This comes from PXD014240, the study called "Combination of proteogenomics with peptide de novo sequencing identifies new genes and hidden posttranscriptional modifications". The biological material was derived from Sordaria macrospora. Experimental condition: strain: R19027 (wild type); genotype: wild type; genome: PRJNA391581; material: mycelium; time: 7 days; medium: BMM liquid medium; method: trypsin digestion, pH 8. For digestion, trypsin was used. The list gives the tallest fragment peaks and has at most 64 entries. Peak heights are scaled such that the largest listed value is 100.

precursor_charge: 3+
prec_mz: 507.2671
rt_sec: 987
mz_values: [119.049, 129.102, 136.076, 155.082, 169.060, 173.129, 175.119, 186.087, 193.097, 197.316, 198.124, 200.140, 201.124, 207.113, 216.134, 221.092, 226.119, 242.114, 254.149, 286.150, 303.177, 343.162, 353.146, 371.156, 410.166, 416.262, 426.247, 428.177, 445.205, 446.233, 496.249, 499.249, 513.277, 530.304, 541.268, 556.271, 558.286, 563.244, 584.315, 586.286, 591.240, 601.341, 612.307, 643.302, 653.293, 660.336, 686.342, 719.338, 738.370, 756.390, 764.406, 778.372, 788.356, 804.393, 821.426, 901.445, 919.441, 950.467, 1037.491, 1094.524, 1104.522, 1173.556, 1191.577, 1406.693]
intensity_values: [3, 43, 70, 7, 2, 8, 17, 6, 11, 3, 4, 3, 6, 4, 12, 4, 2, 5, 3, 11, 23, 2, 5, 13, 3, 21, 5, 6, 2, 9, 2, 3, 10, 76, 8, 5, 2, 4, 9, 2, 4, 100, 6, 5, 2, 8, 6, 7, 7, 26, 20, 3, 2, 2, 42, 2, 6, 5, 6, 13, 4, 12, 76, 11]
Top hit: LSKPGSEGYANIQR 99%
Formula: C65H106N20O22; Peptide ends: one end was not made by the enzyme
Assigned peaks: {"136.076": "Y immonium", "155.082": "internal-PG", "173.129": "a2", "175.119": "y1", "186.087": "internal-AN", "193.097": "internal-GY-CO", "198.124": "internal-SK-H2O", "201.124": "b2", "216.134": "internal-SK", "221.092": "internal-GY", "242.114": "internal-PGS", "286.150": "y2-NH3", "303.177": "y2", "371.156": "internal-PGSE", "416.262": "y3", "428.177": "internal-PGSEG", "513.277": "y4-NH3", "530.304": "y4", "584.315": "y5-NH3", "591.240": "internal-PGSEGY", "601.341": "y5", "660.336": "y12^2", "738.370": "b8-H2O", "756.390": "b8", "764.406": "y6", "804.393": "y7-NH3", "821.426": "y7", "901.445": "b9-H2O", "919.441": "b9", "950.467": "y8", "1037.491": "y9", "1094.524": "y10", "1104.522": "b11", "1173.556": "y11-H2O", "1191.577": "y11", "1406.693": "y13"}